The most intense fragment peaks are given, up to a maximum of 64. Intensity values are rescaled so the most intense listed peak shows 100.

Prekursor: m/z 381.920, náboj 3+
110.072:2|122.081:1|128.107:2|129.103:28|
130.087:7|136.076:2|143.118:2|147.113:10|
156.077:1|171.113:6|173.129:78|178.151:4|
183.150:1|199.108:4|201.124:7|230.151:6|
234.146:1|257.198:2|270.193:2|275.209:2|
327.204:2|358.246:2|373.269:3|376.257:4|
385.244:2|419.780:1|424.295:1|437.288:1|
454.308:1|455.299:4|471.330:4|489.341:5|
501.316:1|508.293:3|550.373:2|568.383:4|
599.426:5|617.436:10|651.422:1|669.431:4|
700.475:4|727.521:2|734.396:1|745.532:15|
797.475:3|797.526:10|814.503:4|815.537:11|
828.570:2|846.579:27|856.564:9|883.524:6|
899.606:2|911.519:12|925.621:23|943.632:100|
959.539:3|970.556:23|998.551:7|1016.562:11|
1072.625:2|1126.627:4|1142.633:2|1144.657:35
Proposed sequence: SLPTKKITKK
Match probability: 99%
Modifications: none | Molecular formula: C52H98N14O14 | Cleavages seen: 8 of 9 | Organism: Homo sapiens | Order not shown by the fragments: S1-L2
Assignments:
mz,ion
129.103,y1-H2O+
130.087,y1-NH3+
147.113,y1+
171.113,PT-CO internal
173.129,a2+
199.108,PT internal
201.124,b2+
230.151,TK internal
257.198,y2-H2O+
275.209,y2+
327.204,PTK internal
358.246,y3-H2O+
373.269,y6++
376.257,y3+
455.299,PTKK internal
471.330,y4-H2O+
489.341,y4+
568.383,PTKKI internal
599.426,y5-H2O+
617.436,y5+
669.431,PTKKIT internal
727.521,y6-H2O+
745.532,y6+
828.570,y7-H2O+
846.579,y7+
925.621,y8-H2O+
943.632,y8+

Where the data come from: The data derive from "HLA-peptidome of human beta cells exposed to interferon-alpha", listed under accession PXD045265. Sample organism: Homo sapiens. The sample: strain: ECN90 beta-cell line; material: pancreatic beta cells; treatment: interferon-alpha; fraction: odd HPLC fractions pool. The analysis was done without digesting the sample with a protease. Spectra from Q Exactive HF.